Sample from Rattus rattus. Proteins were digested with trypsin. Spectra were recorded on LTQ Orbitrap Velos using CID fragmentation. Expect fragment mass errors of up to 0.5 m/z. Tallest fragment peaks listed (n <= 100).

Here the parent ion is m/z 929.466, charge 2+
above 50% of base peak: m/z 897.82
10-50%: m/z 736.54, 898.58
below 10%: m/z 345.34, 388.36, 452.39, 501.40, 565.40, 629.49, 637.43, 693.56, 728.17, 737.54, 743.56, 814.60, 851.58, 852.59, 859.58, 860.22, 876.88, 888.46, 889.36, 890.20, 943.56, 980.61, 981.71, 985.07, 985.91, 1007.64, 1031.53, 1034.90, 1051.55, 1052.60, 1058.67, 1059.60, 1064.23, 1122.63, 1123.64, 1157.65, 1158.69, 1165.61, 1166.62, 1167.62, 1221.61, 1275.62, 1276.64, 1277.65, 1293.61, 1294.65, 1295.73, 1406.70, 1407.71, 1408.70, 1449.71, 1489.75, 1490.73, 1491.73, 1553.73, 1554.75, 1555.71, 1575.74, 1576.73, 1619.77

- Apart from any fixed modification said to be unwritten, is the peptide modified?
  Yes, the following: an iTRAQ 8-plex tag on the N-terminus and oxidation on M1.

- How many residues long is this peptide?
  Number of residues: 13.

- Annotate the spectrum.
  345.34 (y3); 452.39 (b1); 637.43 (y5); 736.54 (y6); 737.54 (y6 isotope); 851.58 (y7); 852.59 (y7 isotope); 980.61 (y8); 981.71 (y8 isotope); 1051.55 (y9); 1052.60 (y9 isotope); 1122.63 (b7); 1123.64 (b7 isotope); 1165.61 (y10); 1166.62 (y10 isotope); 1276.64 (y11-NH3); 1277.65 (y11-NH3 isotope); 1293.61 (y11); 1294.65 (y11 isotope); 1406.70 (y12); 1407.71 (y12 isotope)

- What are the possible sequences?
    (itraq8)-M(ox)IQNAEDVYEAVR (near certain, 99%)

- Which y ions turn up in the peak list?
  y3, y5, y6, y7, y8, y9, y10, y11 and y12.

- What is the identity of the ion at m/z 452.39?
  Identity of m/z 452.39: b1 - the first residue (M), charge 1+.

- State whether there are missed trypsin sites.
  Zero.

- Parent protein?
  Serine protease HTRA2, mitochondrial (Htra2, F7FLZ6, Rattus norvegicus), residues 420 to 432.